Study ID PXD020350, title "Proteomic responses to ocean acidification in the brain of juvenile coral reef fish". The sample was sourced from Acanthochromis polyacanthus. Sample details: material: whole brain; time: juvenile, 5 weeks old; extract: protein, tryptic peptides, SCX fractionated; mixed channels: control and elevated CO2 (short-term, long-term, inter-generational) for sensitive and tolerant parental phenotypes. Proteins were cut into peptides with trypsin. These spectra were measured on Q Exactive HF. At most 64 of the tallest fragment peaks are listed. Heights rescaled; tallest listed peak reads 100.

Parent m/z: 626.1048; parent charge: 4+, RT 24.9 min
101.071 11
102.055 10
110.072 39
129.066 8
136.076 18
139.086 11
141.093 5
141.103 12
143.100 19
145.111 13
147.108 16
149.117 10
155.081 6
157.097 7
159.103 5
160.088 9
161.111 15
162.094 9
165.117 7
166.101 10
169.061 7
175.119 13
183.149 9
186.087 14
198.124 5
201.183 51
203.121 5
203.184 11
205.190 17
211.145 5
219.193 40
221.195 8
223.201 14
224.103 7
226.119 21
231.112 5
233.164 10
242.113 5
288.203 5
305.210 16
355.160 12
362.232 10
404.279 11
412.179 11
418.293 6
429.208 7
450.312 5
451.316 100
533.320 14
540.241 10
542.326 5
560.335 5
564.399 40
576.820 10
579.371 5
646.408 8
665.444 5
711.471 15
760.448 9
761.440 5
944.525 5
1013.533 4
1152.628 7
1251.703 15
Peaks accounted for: 451.32: y1 | 564.40: y2 | 110.07: Imm-H | 305.21: whole tag | 711.47: y3 | 1251.70: b9 | 533.32: b2 | 355.16: int PQE | 404.28: b1 | 101.07: Imm-Q | 412.18: int PQEG | 102.06: Imm-E | 576.82: b8++ | 540.24: int PQEGQ | 760.45: b4 | 646.41: b3 | 1152.63: b8 | 944.53: b6
Top hit: (+304.21)-VEINPSHAVPQEGQFLK(+304.21)
Certainty: 0.99
Lower-ranked matches: -
PTMs: an iTRAQ 8-plex tag on the N-terminus and an iTRAQ 8-plex tag on K17 | Monoisotopic mass: 2500.3899 Da | Precursor mass error: +0.1 ppm | Matched intensity: 41% | Bonds covered: 10 of 16 | Stretches of unproven order: P5-S6, H7-A8, P10-Q14